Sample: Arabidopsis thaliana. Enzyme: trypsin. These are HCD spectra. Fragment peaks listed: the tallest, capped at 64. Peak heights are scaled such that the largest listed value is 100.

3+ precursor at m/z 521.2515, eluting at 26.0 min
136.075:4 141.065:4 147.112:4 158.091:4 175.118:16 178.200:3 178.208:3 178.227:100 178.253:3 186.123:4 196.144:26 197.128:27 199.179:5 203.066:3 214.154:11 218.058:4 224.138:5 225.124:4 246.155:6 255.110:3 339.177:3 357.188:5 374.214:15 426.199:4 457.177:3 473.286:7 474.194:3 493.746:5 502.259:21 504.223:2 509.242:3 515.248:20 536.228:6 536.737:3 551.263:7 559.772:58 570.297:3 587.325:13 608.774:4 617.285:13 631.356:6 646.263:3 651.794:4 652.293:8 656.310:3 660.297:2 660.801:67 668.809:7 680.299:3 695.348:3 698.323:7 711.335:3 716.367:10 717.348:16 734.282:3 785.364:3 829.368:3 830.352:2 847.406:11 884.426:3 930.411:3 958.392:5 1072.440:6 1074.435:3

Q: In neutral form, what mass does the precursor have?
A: First m/z − 1.00728, then × 3: 1560.733 Da.

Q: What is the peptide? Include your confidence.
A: QLSDDRMENVQAR (99%)

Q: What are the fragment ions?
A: 158.091 -> y1-NH3; 175.118 -> y1; 203.066 -> int. SD; 214.154 -> a2; 224.138 -> b2-H2O; 225.124 -> b2-NH3; 246.155 -> y2; 357.188 -> y3-NH3; 374.214 -> y3; 426.199 -> b4-H2O; 473.286 -> y4; 474.194 -> int. SDDR; 493.746 -> y8-NH3²⁺; 502.259 -> y8²⁺; 515.248 -> precursor-H2O³⁺; 536.228 -> b9-H2O²⁺; 551.263 -> y9-NH3²⁺; 559.772 -> y9²⁺; 570.297 -> y5-NH3; 587.325 -> y5; 608.774 -> y10-NH3²⁺; 617.285 -> y10²⁺; 651.794 -> y11-H2O²⁺; 652.293 -> y11-NH3²⁺; 660.801 -> y11²⁺; 716.367 -> y6; 717.348 -> y12²⁺; 847.406 -> y7; 958.392 -> b8-NH3; 1072.440 -> b9-NH3